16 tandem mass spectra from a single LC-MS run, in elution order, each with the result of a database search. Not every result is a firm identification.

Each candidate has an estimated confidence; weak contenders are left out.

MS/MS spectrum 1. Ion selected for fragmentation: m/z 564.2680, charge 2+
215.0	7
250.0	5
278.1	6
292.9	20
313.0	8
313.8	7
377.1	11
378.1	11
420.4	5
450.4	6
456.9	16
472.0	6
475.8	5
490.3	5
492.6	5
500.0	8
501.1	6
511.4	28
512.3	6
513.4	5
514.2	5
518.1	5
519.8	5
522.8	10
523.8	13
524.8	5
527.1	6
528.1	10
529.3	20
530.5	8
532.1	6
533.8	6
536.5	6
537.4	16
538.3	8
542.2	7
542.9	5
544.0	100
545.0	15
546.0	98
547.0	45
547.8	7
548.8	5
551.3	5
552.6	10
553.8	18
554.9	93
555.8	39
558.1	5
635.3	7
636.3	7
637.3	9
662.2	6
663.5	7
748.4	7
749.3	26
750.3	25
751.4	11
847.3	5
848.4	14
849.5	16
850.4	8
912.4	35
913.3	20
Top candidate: LTYSAEDEAK as its M+1 isotope
How sure: 0.40
Close rivals: none found
Peak identities: 215.0 b2, 456.9 y8(2+), 554.9 prec-H2O(2+), 637.3 a6, 662.2 y6, 749.3 y7, 912.4 y8, 913.3 y8 13C

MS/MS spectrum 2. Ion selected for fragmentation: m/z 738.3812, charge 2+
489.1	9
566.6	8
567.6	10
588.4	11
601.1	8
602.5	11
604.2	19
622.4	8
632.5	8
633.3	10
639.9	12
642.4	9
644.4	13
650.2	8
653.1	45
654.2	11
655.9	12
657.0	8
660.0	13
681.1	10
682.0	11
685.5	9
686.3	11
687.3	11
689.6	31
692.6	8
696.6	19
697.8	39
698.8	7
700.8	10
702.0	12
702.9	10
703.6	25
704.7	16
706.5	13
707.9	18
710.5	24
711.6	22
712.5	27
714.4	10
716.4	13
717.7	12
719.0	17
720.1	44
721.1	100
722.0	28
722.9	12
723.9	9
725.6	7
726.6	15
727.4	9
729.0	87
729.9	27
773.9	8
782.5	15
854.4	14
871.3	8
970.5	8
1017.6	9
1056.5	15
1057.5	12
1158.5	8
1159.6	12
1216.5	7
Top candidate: AVTFSDLHTADGLK as its M+1 isotope
How sure: 0.99
Close rivals: none found
Peak identities: 602.5 y11(2+), 604.2 y6, 653.1 y12(2+), 716.4 b7-H2O, 729.0 prec-H2O(2+), 854.4 y8, 871.3 b8, 1056.5 y10, 1057.5 y10 13C, 1158.5 b11

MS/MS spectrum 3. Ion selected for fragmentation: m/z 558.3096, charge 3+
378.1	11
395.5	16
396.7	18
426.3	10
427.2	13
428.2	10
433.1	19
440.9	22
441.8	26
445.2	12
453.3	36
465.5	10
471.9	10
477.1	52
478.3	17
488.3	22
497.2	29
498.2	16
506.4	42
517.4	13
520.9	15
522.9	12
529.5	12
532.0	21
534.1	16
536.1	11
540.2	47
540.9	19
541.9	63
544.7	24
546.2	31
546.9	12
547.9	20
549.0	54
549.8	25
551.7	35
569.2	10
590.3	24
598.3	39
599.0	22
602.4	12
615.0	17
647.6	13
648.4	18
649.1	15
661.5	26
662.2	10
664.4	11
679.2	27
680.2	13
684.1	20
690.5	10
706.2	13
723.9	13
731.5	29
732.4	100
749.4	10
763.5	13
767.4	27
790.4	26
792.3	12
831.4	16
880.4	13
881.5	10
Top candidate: SSLRPEIVEALVC(cam)AK as its M+1 isotope
How sure: 0.99
Close rivals: none found
Peak identities: 378.1 y3, 441.8 b8(2+), 445.2 y8(2+), 477.1 y4, 478.3 y4 13C, 506.4 b9(2+), 541.9 b10(2+), 590.3 y5, 598.3 b11(2+), 615.0 y11(2+), 661.5 y6, 749.4 y13(2+), 763.5 b14(2+), 790.4 y7

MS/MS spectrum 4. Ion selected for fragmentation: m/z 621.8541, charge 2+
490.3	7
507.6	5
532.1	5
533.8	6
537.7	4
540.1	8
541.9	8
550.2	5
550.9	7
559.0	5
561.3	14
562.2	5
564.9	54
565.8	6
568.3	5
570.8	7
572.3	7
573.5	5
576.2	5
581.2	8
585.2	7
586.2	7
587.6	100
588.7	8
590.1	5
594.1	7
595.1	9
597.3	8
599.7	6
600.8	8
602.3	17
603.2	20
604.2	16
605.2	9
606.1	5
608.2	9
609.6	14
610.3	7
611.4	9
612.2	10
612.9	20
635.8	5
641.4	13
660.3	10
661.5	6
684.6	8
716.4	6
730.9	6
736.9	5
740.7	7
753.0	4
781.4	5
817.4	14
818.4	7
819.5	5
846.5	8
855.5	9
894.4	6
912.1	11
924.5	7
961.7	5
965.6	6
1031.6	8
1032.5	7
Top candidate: LPDVTELDVLK as its M+1 isotope
How sure: 0.98
Close rivals: none found
Peak identities: 564.9 y10(2+), 587.6 y5, 588.7 y5 13C, 612.2 prec-H2O(2+), 716.4 y6, 817.4 y7, 818.4 y7 13C, 1031.6 y9

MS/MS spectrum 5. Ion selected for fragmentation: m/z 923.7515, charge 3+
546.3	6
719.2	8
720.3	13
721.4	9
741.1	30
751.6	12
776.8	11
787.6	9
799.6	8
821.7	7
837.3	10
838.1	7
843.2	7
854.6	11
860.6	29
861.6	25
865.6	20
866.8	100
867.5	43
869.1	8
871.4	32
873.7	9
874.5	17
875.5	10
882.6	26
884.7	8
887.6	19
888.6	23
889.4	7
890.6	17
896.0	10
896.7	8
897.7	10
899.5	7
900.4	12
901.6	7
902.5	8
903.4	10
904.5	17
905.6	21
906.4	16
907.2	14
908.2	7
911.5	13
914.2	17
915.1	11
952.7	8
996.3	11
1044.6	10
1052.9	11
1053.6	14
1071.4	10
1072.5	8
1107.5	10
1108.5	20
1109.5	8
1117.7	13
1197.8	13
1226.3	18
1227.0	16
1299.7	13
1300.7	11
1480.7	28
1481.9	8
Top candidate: AVFGC(cam)ENSETGDLFSQHADGIMGLGR as its M+1 isotope
How sure: 0.90
Close rivals: none found
Peak identities: 751.6 y14(2+), 837.3 y16(2+) or a8, 866.8 y24(3+), 871.4 y9-H2O or b16(2+), 952.7 y18(2+), 996.3 y19(2+), 1052.9 y20(2+) or b20-H2O(2+), 1117.7 y21(2+), 1197.8 y22(2+), 1226.3 y23(2+), 1299.7 y24(2+)

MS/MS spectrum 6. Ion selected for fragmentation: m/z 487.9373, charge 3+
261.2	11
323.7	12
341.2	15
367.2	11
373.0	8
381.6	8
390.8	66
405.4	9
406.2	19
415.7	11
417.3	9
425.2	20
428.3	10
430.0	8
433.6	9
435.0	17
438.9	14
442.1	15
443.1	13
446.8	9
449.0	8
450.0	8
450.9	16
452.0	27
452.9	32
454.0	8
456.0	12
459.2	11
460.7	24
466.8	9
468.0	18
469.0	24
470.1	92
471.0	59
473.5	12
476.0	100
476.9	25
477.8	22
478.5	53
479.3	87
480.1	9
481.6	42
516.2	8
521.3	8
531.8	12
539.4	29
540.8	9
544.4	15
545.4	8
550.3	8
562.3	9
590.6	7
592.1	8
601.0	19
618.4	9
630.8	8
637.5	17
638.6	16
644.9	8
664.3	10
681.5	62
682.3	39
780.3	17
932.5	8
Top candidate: QVGVPSLVC(cam)FLNK as its M+1 isotope
How sure: 0.99
Close rivals: none found
Peak identities: 261.2 y2, 390.8 y6(2+) or b8(2+), 521.3 y4, 539.4 y9(2+), 544.4 b10(2+), 601.0 b11(2+), 681.5 y5 or b7

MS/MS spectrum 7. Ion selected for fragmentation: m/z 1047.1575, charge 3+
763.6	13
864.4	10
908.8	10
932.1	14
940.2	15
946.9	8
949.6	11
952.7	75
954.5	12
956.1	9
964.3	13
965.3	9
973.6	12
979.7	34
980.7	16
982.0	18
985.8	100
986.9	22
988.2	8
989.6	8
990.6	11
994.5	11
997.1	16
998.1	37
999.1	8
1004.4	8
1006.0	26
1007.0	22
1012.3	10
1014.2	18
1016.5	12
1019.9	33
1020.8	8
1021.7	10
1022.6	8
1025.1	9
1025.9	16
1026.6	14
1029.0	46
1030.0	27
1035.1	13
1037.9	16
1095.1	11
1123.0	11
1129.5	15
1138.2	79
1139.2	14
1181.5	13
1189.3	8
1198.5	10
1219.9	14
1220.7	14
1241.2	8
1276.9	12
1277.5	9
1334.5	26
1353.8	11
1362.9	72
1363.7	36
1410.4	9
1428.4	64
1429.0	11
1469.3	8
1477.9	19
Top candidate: AIVMGDNYSDDGFDLESLQLHEGDVLTGK as its M+1 isotope
How sure: 0.90
Close rivals: none found
Peak identities: 763.6 y14(2+), 864.4 b8, 952.7 y26(3+), 979.7 y18(2+), 985.8 y27(3+), 1138.2 y21(2+), 1181.5 b11, 1219.9 y22(2+), 1276.9 y23(2+), 1362.9 y25(2+), 1428.4 y26(2+), 1477.9 y27(2+)

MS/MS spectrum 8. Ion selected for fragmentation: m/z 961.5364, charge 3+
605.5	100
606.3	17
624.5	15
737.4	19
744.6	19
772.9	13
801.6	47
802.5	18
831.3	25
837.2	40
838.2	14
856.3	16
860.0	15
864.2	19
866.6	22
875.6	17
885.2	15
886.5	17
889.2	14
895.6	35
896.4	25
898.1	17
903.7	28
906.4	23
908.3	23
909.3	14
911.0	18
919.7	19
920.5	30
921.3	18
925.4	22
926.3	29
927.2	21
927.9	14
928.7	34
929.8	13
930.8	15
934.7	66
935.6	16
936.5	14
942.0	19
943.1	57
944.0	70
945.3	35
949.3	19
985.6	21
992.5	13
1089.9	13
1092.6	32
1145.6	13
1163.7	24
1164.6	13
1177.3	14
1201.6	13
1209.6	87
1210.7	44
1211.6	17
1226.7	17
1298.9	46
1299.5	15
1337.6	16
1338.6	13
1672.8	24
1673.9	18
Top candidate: SGVPNALVVAALAPAAAAGAPPALSPEPVFR as its M+1 isotope
How sure: 0.90
Close rivals: none found
Peak identities: 605.5 y11(2+), 737.4 b17(2+), 744.6 y6, 772.9 b18(2+), 801.6 b19(2+), 831.3 y7, 837.2 b20(2+), 860.0 y18(2+), 895.6 y19(2+), 908.3 b10, 909.3 b10 13C, 943.1 y20-H2O(2+), 1092.6 b12, 1145.6 b13-H2O, 1163.7 b13, 1164.6 b13 13C, 1209.6 y11, 1210.7 y11 13C, 1337.6 y13, 1338.6 y13 13C, 1672.8 b20, 1673.9 b20 13C

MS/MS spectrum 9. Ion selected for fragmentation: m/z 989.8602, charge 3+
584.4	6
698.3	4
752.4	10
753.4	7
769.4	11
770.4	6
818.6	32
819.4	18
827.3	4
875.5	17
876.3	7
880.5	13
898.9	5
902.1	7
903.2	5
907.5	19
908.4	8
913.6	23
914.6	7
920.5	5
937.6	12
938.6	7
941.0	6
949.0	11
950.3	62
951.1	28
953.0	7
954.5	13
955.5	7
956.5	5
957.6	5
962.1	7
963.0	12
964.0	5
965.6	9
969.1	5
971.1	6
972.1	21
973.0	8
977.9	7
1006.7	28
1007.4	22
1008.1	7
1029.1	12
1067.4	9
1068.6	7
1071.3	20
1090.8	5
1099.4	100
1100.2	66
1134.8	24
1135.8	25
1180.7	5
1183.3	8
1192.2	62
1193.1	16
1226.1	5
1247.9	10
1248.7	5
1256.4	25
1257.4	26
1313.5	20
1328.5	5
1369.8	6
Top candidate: VEILENAGQLPLAYVTAATHGLTEIADR as its M+2 isotope
How sure: 0.65
Close rivals: VEILENAGQ(deam)LPLAYVTAATHGLTEIADR as its M+1 isotope (0.05); VEILEN(deam)AGQLPLAYVTAATHGLTEIADR as its M+1 isotope (0.05)
Either deamidation, or the instrument picked a heavier isotope.
Peak identities (best match): 584.4 b5, 698.3 b6, 752.4 b7-NH3, 753.4 b7-NH3 13C, 769.4 b7, 770.4 b7 13C, 875.5 y25(3+), 913.6 y26(3+), 937.6 b9-NH3, 938.6 b9-NH3 13C, 950.3 y18(2+), 954.5 b9, 955.5 b9 13C, 1006.7 y19(2+), 1067.4 b10, 1068.6 b10 13C, 1099.4 y21(2+), 1134.8 y22(2+), 1256.4 y24(2+)

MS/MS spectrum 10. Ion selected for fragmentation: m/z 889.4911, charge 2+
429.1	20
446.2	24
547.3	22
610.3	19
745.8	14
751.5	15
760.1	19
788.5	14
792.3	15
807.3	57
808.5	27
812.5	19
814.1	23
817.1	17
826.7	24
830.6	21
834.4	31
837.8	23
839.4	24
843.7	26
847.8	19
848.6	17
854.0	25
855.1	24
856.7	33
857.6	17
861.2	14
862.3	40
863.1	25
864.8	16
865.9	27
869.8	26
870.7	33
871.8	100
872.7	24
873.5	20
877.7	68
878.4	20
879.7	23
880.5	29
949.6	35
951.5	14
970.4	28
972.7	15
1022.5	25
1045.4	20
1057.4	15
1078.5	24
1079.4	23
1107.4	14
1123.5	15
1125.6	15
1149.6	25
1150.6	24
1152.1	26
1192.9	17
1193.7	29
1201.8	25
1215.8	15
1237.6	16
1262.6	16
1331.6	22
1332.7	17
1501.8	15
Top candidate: GSLLGSLAEAAFLTGLEK as its M+1 isotope
How sure: 0.99
Close rivals: none found
Peak identities: 429.1 y4-NH3, 446.2 y4, 547.3 y5, 610.3 b7-H2O, 807.3 y7, 808.5 y7 13C, 817.1 y16(2+), 949.6 y9, 970.4 b11, 1078.5 y10, 1149.6 y11, 1262.6 y12, 1331.6 b14, 1332.7 b14 13C, 1501.8 b16

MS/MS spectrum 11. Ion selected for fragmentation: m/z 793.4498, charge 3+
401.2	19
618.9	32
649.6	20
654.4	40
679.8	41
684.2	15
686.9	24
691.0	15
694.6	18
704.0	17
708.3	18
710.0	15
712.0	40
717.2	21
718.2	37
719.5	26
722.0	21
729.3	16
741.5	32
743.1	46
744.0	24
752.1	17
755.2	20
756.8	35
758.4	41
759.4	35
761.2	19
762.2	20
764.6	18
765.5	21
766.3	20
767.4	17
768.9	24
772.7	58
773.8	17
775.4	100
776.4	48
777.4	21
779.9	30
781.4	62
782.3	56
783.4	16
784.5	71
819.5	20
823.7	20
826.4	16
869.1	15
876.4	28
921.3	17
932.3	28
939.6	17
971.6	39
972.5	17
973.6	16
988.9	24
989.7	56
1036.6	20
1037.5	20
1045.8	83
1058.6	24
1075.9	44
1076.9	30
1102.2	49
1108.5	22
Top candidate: LLPVLAETEAAGAAVDLQDVLLR as its M+1 isotope
How sure: 0.90
Close rivals: none found
Peak identities: 401.2 y3, 618.9 b13(2+), 654.4 b14(2+), 704.0 b15(2+), 819.5 b8-H2O, 921.3 y18(2+), 939.6 b19(2+), 971.6 y8, 972.5 y8 13C, 1037.5 b10, 1045.8 b21(2+), 1075.9 y21(2+), 1102.2 b22(2+), 1108.5 b11

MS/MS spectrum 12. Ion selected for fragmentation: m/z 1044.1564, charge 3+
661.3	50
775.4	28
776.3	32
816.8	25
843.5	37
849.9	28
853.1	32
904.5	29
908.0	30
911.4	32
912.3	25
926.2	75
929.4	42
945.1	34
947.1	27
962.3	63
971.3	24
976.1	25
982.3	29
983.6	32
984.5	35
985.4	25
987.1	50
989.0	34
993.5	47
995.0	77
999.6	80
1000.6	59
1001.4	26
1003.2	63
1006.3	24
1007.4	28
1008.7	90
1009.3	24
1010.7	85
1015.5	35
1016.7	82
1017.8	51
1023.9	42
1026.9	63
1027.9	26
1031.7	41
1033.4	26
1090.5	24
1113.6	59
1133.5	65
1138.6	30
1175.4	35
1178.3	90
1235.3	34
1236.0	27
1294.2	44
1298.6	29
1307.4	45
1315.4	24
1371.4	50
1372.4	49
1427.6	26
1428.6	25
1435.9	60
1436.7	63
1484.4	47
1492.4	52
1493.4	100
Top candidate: DKGLEPSEFEDSVAQAFFDLENGSQELK as its M+1 isotope
How sure: 0.90
Close rivals: none found
Peak identities: 661.3 y6, 775.4 y7, 816.8 b15(2+), 904.5 y8, 926.2 b17(2+), 999.6 y18(2+) or b18(2+), 1113.6 b20(2+), 1178.3 b21(2+), 1235.3 b22(2+), 1294.2 y23(2+), 1307.4 b24(2+), 1371.4 b25(2+), 1435.9 b26(2+), 1492.4 b27(2+)

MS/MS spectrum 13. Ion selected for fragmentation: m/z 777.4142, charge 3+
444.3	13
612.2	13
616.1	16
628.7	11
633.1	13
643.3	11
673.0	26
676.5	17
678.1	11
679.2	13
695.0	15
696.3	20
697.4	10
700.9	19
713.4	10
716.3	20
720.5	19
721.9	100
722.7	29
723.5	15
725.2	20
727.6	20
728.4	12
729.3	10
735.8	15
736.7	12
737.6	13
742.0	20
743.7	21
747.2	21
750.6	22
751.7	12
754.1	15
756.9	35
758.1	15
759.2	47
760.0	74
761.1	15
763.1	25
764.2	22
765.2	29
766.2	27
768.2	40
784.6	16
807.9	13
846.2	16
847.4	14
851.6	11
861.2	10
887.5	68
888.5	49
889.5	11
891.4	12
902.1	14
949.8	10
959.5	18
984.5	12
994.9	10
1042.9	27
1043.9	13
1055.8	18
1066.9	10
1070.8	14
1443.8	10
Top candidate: ELDGLLSDDSLANVPFLVLGNK as its M+1 isotope
How sure: 0.55
Close rivals: none found
Peak identities: 643.3 y6, 721.9 b14(2+), 887.5 y8, 888.5 y8 13C

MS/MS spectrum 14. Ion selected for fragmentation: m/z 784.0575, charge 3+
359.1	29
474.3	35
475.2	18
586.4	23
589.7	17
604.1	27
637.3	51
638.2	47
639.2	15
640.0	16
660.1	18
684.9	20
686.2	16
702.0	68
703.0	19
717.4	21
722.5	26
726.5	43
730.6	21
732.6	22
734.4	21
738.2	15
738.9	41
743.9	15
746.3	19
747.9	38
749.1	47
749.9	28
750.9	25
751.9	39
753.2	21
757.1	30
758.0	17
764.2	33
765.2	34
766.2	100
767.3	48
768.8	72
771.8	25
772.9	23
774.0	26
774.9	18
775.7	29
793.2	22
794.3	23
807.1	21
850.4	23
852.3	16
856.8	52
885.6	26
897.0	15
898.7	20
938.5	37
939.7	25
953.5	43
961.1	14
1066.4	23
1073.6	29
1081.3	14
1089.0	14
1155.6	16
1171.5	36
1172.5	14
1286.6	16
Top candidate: DSQILDSLEAVLDVGGVYDPSR as its M+2 isotope
How sure: 0.80
Close rivals: DSQ(deam)ILDSLEAVLDVGGVYDPSR as its M+1 isotope (0.10)
Either deamidation, or the instrument picked a heavier isotope.
Peak identities (best match): 359.1 y3, 474.3 y4, 586.4 b11(2+), 589.7 y11(2+), 637.3 y5, 738.9 y14(2+), 793.2 y7, 807.1 b16(2+), 850.4 y8, 856.8 b17(2+), 1073.6 y20(2+), 1171.5 b11, 1172.5 b11 13C

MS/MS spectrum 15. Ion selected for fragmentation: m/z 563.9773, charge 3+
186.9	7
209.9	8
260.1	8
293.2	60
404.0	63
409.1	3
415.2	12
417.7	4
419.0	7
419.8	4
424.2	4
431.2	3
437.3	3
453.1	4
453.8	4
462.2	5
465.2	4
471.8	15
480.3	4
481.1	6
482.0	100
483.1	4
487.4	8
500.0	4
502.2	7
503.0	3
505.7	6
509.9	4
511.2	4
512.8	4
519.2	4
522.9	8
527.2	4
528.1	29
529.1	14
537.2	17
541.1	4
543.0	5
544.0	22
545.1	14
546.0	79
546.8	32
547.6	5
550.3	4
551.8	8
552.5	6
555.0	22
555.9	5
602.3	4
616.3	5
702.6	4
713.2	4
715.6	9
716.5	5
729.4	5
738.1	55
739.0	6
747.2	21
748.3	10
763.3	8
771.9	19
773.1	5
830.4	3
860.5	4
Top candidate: DVATVTELLMNELLK as its M+1 isotope
How sure: 0.90
Close rivals: none found
Peak identities: 260.1 y2, 415.2 b8(2+), 471.8 b9(2+), 487.4 y8(2+), 502.2 y4, 537.2 b10(2+), 551.8 y9(2+), 616.3 y5, 715.6 b13(2+), 738.1 y13(2+), 747.2 y6, 748.3 y6 13C, 771.9 b14(2+), 860.5 y7

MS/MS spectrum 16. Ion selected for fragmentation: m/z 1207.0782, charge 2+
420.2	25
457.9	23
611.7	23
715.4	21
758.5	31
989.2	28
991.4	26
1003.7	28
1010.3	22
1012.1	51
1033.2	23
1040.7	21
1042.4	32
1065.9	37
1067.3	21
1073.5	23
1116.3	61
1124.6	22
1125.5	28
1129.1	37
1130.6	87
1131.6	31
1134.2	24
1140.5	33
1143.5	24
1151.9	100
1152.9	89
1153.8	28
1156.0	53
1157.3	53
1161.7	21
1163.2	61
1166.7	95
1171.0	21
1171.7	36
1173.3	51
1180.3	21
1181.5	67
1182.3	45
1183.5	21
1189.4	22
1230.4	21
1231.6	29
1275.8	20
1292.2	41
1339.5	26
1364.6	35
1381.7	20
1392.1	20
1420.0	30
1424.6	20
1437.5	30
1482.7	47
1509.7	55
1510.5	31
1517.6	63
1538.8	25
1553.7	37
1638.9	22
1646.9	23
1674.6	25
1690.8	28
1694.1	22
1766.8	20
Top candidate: NALDFNDLGATVMDNVTEFLGR as its M+1 isotope
How sure: 0.60
Close rivals: none found
Peak identities: 1181.5 y10, 1182.3 y10 13C, 1231.6 b12, 1381.7 y12, 1509.7 y14, 1510.5 y14 13C, 1690.8 b16

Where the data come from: The protease here was trypsin. Fragmentation = CID. Fragment m/z values are accurate only to about 0.5.